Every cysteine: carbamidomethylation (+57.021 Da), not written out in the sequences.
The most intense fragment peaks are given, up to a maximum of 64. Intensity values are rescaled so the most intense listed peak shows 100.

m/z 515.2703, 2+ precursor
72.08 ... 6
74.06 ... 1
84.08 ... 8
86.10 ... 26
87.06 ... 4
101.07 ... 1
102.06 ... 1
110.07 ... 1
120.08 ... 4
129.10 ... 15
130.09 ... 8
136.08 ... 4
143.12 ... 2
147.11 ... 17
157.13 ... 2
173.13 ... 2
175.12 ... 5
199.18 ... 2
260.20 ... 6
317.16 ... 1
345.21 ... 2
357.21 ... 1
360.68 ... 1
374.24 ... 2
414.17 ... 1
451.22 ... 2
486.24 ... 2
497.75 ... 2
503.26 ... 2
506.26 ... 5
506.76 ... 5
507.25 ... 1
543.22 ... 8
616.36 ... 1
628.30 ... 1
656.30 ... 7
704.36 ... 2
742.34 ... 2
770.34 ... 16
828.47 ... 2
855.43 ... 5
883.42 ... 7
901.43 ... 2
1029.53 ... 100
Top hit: (fo)-NRDEINLK
Conf.: 0.80
Annotation:
- y1, 147.11
- y2, 260.20
- y3, 374.24
- y5, 616.36
- b4, 543.22
- b5, 656.30
- b6, 770.34
- b7, 883.42
- y1-H2O, 129.10
- y1-NH3, 130.09
- y3-NH3, 357.21
- a5, 628.30
- a7, 855.43
- parent-H2O++, 506.26
- parent-NH3++, 506.76
- parent, 1029.53
- immonium K-NH3, 84.08
- immonium L/I, 86.10
- immonium N, 87.06
- immonium E, 102.06

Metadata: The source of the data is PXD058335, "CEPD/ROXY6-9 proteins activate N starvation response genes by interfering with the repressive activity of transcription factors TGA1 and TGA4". Sample organism: Arabidopsis thaliana. Proximity labeling (TurboID) was used to identify proteins near the glutaredoxin-like protein ROXY9/CEPD in Arabidopsis roots, to understand how CEPDs activate nitrogen starvation response genes through TGA1/TGA4 transcription factors. Roots from UBQ10:HA2-TurboID-ROXY9 lines (cepd quadruple mutant background) and a UBQ10:HA2-TurboID control line, grown under full-nutrition or full-to-low nitrogen transfer regimes, were biotin-labeled in 4 independent experiments. Conditions of this sample: strain: Col-0; material: root; treatment: biotin 150 µM, 1 h; extract: streptavidin pull-down of biotinylated proteins. The peptides result from digestion with trypsin. The instrument in this experiment was Q Exactive HF. The peak lists were processed by MaxQuant, which moves fragments of known charge to their 1+ m/z.